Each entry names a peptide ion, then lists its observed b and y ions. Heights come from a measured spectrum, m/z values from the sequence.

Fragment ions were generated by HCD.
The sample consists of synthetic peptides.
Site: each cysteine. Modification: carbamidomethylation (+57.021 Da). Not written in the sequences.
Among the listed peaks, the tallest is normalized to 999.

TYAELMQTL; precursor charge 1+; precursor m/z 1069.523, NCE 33
132.102(421) [y1]
265.118(988) [b2]
336.155(659) [b3]
465.198(999) [b4]
578.282(604) [b5]

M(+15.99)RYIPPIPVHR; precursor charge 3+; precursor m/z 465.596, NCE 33
175.119(328) [y1]
254.653(92) [y4++]
290.649(71) [b4++]
312.178(59) [y2]
339.176(172) [b5++]
387.702(44) [b6++]
408.248(34) [y7++]
411.246(84) [y3]
467.207(44) [b3]
508.299(868) [y4]
580.291(999) [b4]
718.436(120) [y6]

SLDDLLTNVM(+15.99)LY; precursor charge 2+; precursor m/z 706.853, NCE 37
182.081(775) [y1]
201.123(999) [b2]
295.165(517) [y2]
316.150(483) [b3]
431.177(717) [b4]
442.201(289) [y3]
544.261(423) [b5]
657.345(182) [b6]
758.393(104) [b7]
872.436(123) [b8]
971.504(194) [b9]

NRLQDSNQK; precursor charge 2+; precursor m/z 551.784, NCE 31
147.113(325) [y1]
271.151(160) [b2]
275.171(93) [y2]
314.164(49) [b5++]
384.235(121) [b3]
389.214(25) [y3]
414.702(116) [b7++]
476.246(522) [y4]
478.731(103) [b8++]
512.294(314) [b4]
591.273(77) [y5]
627.321(999) [b5]
714.353(312) [b6]
828.396(629) [b7]
832.416(95) [y7]
956.454(399) [b8]
988.517(36) [y8]

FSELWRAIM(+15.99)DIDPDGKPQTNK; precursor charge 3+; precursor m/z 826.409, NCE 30
147.113(82) [y1]
235.108(129) [b2]
362.203(52) [y3]
364.150(132) [b3]
386.719(67) [y7++]
477.234(68) [b4]
492.759(999) [y9++]
550.273(162) [y10++]
587.315(476) [y5]
606.815(80) [y11++]
633.303(153) [b10++]
747.358(50) [b12++]
819.415(102) [b6]
887.458(73) [y8]
890.452(92) [b7]
984.511(662) [y9]
1000.997(76) [y17++]
1003.536(200) [b8]
1057.539(47) [y18++]
1099.538(312) [y10]
1109.036(51) [b19++]
1150.571(56) [b9]
1165.576(79) [y20++]
1265.598(190) [b10]
1378.682(112) [b11]
1493.709(279) [b12]

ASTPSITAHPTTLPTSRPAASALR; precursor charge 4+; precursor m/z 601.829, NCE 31
159.076(50) [b2]
175.119(36) [y1]
260.124(8) [b3]
310.182(23) [y9+++]
343.203(12) [y7++]
376.216(40) [y11+++]
513.626(212) [y15+++]
515.294(15) [y10++]
559.313(83) [y16+++]
563.820(306) [y11++]
582.992(20) [y17+++]
616.674(181) [y18+++]
620.362(45) [y12++]
654.369(136) [y19+++]
670.886(141) [y13++]
683.380(329) [y20+++]
685.399(38) [y7]
715.731(999) [y21+++]
721.410(84) [y14++]
744.066(11) [b23+++]
749.413(105) [y22+++]
769.936(672) [y15++]
778.424(38) [y23+++]
782.404(8) [b16++]
838.466(152) [y16++]
873.984(54) [y17++]
924.508(45) [y18++]
981.050(7) [y19++]
1024.566(17) [y20++]

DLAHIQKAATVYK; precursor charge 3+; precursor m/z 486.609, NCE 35
147.113(999) [y1]
219.111(50) [b4++]
229.118(489) [b2]
300.155(103) [b3]
310.176(781) [y2]
390.734(76) [y7++]
437.214(397) [b4]
510.292(209) [y4]
511.306(170) [y9++]
550.298(245) [b5]
579.835(351) [y10++]
581.329(694) [y5]
615.354(562) [y11++]
652.366(414) [y6]
678.357(203) [b6]
780.461(238) [y7]
908.520(179) [y8]
1021.604(123) [y9]

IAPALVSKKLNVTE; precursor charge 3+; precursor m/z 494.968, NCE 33
148.060(335) [y1]
185.128(634) [b2]
249.108(395) [y2]
282.181(670) [b3]
348.177(27) [y3]
353.218(65) [b4]
416.250(5) [y7++]
459.766(25) [y8++]
462.219(12) [y4]
466.302(10) [b5]
509.301(51) [y9++]
565.843(178) [y10++]
575.304(16) [y5]
601.361(165) [y11++]
649.888(999) [y12++]
652.403(10) [b7]
685.406(280) [y13++]
703.398(75) [y6]
831.493(62) [y7]
908.593(6) [b9]
918.525(262) [y8]
1017.594(166) [y9]
1130.678(71) [y10]
1201.715(41) [y11]

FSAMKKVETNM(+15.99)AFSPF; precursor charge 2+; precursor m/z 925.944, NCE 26
166.086(23) [y1]
263.139(999) [y2]
350.171(358) [y3]
437.185(57) [b4]
497.239(27) [y4]
565.280(39) [b5]
642.310(72) [b11++]
677.828(82) [b12++]
693.375(56) [b6]
751.363(204) [b13++]
792.444(92) [b7]
794.879(491) [b14++]
843.405(44) [b15++]
921.486(93) [b8]
1022.534(46) [b9]
1136.577(45) [b10]
1283.612(49) [b11]
1286.609(37) [y11]
1354.649(53) [b12]
1501.718(94) [b13]
1588.750(97) [b14]

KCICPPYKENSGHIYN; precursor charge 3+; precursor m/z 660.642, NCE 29
133.061(507) [y1]
289.133(101) [b2]
296.124(572) [y2]
330.154(32) [b5++]
378.680(45) [b6++]
402.217(76) [b3]
409.208(61) [y3]
546.267(38) [y4]
588.781(57) [b9++]
659.300(57) [b5]
661.312(999) [y11++]
709.839(256) [y12++]
717.829(288) [b12++]
786.358(879) [b13++]
789.854(90) [y13++]
804.363(55) [y7]
842.900(377) [b14++]
846.396(128) [y14++]
919.416(124) [b7]
924.432(39) [b15++]
926.411(203) [y15++]
933.406(111) [y8]
1061.501(69) [y9]
1418.670(55) [y12]

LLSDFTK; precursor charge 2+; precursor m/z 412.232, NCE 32
147.113(214) [y1]
227.175(130) [b2]
248.160(489) [y2]
314.207(7) [b3]
395.229(393) [y3]
510.256(115) [y4]
597.288(999) [y5]
710.372(429) [y6]

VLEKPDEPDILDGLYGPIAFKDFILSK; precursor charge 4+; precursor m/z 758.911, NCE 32
147.113(179) [y1]
213.160(999) [b2]
234.145(426) [y2]
342.202(54) [b3]
347.229(254) [y3]
454.740(17) [b8++]
460.313(68) [y4]
470.297(19) [b4]
499.289(40) [y8++]
500.282(18) [y13+++]
534.808(70) [y9++]
568.795(51) [b10++]
607.381(135) [y5]
625.337(19) [b11++]
639.876(348) [y11++]
668.387(630) [y12++]
711.362(35) [b13++]
722.408(119) [y6]
749.919(735) [y13++]
806.461(80) [y14++]
809.421(27) [b22+++]
834.972(306) [y15++]
850.503(110) [y7]
892.485(328) [y16++]
926.472(27) [b17++]
940.828(144) [y25+++]
949.027(72) [y17++]
997.572(217) [y8]
1023.499(44) [b9]
1068.609(188) [y9]
1136.583(193) [b10]
1278.746(177) [y11]
1335.767(201) [y12]
1421.716(23) [b13]
1498.830(83) [y13]